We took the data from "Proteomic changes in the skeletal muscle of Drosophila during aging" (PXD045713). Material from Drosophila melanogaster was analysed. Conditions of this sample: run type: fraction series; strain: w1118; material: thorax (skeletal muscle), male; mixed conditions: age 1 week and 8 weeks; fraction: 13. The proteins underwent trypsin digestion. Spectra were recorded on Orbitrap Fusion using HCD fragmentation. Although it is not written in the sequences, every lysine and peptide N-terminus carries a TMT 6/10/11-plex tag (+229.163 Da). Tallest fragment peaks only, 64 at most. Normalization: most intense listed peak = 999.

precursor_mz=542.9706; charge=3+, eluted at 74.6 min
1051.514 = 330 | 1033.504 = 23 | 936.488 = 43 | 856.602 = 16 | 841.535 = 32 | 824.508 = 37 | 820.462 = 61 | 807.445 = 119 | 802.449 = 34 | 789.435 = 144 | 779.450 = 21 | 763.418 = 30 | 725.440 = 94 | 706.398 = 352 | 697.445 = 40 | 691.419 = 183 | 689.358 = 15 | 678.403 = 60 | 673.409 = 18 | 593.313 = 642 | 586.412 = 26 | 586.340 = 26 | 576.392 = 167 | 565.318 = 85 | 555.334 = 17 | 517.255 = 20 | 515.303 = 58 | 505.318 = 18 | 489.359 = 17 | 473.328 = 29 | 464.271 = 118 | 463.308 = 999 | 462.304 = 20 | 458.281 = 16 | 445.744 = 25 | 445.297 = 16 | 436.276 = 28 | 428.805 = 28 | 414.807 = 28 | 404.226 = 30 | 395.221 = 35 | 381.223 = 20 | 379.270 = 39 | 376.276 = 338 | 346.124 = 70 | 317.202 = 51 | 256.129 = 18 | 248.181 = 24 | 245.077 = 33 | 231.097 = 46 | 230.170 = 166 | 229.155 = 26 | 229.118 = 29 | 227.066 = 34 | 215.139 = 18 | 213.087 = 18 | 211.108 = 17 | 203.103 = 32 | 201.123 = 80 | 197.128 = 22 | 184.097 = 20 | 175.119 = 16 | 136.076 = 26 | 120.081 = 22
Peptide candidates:
1. SFELTEDISK 0.99
Mods: only the fixed ones; Chemical formula: C67[13C]8H121N13[15N]2O24; Precursor mass error: -1.1 ppm; Matched intensity: 84%; Order not shown by the fragments: none
Assignments: 120.081 = imm F, 197.128 = int(LT-H2O), 201.123 = int(IS), 203.103 = int(TE-CO), 213.087 = int(TE-H2O), 215.139 = int(LT), 227.066 = int(ED-H2O), 229.118 = int(DI), 230.170 = whole tag, 231.097 = int(TE), 245.077 = int(ED), 317.202 = b(1), 346.124 = int(TED), 376.276 = y(1), 436.276 = a(2), 445.297 = y(2)-H2O, 463.308 = y(2), 464.271 = b(2), 565.318 = a(3), 576.392 = y(3), 593.313 = b(3), 673.409 = y(4)-H2O, 678.403 = a(4), 691.419 = y(4), 706.398 = b(4), 779.450 = a(5), 789.435 = b(5)-H2O, 802.449 = y(5)-H2O, 807.445 = b(5), 820.462 = y(5), 936.488 = b(6), 1033.504 = b(7)-H2O, 1051.514 = b(7)